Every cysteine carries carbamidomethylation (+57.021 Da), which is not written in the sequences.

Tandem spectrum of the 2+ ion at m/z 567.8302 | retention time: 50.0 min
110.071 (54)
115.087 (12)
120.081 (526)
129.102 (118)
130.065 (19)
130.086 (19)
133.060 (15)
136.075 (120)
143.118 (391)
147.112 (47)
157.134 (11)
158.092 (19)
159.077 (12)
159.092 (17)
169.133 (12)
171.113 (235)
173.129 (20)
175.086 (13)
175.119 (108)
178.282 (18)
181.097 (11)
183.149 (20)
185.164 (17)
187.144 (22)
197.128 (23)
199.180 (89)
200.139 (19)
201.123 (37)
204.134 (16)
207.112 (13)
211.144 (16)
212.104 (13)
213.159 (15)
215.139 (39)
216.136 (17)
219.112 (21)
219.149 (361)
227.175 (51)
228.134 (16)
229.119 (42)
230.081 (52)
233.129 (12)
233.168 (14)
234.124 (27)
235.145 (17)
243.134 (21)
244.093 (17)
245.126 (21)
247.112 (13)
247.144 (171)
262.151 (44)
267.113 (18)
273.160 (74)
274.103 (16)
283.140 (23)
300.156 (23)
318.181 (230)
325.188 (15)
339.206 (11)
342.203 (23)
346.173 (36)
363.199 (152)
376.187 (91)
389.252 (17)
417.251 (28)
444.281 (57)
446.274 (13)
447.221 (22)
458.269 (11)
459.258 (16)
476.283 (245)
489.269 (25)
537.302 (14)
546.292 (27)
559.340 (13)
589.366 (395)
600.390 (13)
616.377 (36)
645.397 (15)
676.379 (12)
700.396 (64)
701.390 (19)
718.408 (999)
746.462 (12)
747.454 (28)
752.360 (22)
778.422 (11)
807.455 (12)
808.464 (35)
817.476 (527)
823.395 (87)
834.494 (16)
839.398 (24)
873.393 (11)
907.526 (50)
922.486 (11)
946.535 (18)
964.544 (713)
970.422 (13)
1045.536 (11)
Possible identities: {"AVFVEILTSR": 0.99}
Mods: none
Formula: C52H87N13O15
Monoisotopic mass: 1133.6445 Da
Intensity explained: 79%
Stretches of unproven order: A1-V2
What each peak is: immonium F (120.081) | a2+ (143.118) | y1-NH3+ (158.092) | b2+ (171.113) | y1+ (175.119) | int LT-CO (187.144) | int LT-H2O (197.128) | int IL-CO (199.180) | int VE-CO (201.123) | int LT (215.139) | int VF-CO (219.149) | int IL (227.175) | int VE (229.119) | int EI (243.134) | y2-NH3+ (245.126) | int VF (247.144) | y2+ (262.151) | b3+ (318.181) | int VEI (342.203) | y3-NH3+ (346.173) | y3+ (363.199) | int FVE (376.187) | a4+ (389.252) | b4+ (417.251) | y4-H2O+ (458.269) | y4-NH3+ (459.258) | y4+ (476.283) | int FVEI (489.269) | b5+ (546.292) | y5+ (589.366) | y6-H2O+ (700.396) | y6+ (718.408) | y7+ (817.476) | y8-H2O+ (946.535) | y8+ (964.544)

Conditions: The sample: organism: Dichocoenia stokesii; material: coral nubbin (tissue with skeleton). Digest: trypsin. Instrument for these spectra: Orbitrap Fusion Lumos.